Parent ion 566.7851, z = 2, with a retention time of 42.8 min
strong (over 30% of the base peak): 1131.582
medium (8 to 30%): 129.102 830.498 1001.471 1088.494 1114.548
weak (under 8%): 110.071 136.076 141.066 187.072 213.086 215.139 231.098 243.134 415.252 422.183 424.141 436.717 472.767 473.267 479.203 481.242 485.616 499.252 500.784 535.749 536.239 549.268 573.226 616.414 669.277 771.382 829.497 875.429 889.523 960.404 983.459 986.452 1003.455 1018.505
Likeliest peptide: KETQFHTEL
Certainty: 90%
Formula: C50H77N13O17; Calculated monoisotopic mass: 1131.5560 Da; Precursor mass error: -0.3 ppm; Share of listed intensity explained: 14%; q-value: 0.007; Protein's organism: Homo sapiens; Observed mass: 1131.556 Da; Residues whose order the peaks leave open: K1-E2, T3-F5
Ion assignments:
110.07 imm(H)
243.13 y2-H2O
436.72 b7^2
481.24 y4-H2O
499.25 y4
771.38 b6
875.43 y7
983.46 b8-H2O
986.45 y8-H2O
1001.47 b8

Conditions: Sample from Homo sapiens. Conditions of this sample: material: primary tumor tissue (large intestine); clinical group: colorectal adenocarcinoma; extract: HLA class I peptides (W6/32 immunoprecipitation). The peptides were measured without protease digestion. Data were collected on Orbitrap Ascend.